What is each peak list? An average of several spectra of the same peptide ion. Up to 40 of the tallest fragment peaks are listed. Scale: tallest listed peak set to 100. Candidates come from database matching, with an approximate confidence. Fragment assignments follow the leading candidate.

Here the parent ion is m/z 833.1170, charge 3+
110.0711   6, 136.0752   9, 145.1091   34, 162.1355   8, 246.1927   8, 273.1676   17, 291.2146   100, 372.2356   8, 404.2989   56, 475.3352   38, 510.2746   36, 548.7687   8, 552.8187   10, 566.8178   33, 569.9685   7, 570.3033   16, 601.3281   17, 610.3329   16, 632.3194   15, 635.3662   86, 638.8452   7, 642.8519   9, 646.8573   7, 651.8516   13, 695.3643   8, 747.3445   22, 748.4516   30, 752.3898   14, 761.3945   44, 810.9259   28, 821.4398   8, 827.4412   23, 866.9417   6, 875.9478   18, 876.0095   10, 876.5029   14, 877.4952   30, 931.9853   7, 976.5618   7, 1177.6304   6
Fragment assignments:
| m/z | ion |
|---|---|
| 291.2146 | y1 |
| 404.2989 | y2 |
| 475.3352 | y3 |
| 635.3662 | y4 |
| 748.4516 | y5 |
| 877.4952 | y6 |
| 976.5618 | y7 |
| 1177.6304 | y9 |
| 876.0095 | y13++ |
| 273.1676 | b1 |
| 372.2356 | b2 |
| 632.3194 | b4 |
| 747.3445 | b5 |
| 510.2746 | b6++ |
| 566.8178 | b7++ |
| 610.3329 | b8++ |
| 761.3945 | b11++ |
| 810.9259 | b12++ |
| 931.9853 | b14++ |
| 601.3281 | b8-H2O++ |
| 651.8516 | b9-H2O++ |
| 695.3643 | b10-H2O++ |
| 752.3898 | b11-H2O++ |
| 866.9417 | b13-NH3++ |
| 827.4412 | p-NH3+++ |
| 145.1091 | whole tag |
| 876.5029 | y13++ isotope |
Assignment: (+144.10)-QVMEDK(+144.10)LSTSNVEIC(+57.02)AIK(+144.10)
Conf.: 0.99
Modifications: an iTRAQ 4-plex tag on the N-terminus, an iTRAQ 4-plex tag on K6, carbamidomethylation on C15 and an iTRAQ 4-plex tag on K18; Chemical formula: C98[13C]9H185N26[15N]3O34S2; Calculated monoisotopic mass: 2496.3293 Da; Share of listed intensity explained: 86%; Residues the ladder does not order: M3-E4, S10-N11

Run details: Taxon: Plasmodium falciparum. Precursors were fragmented using HCD.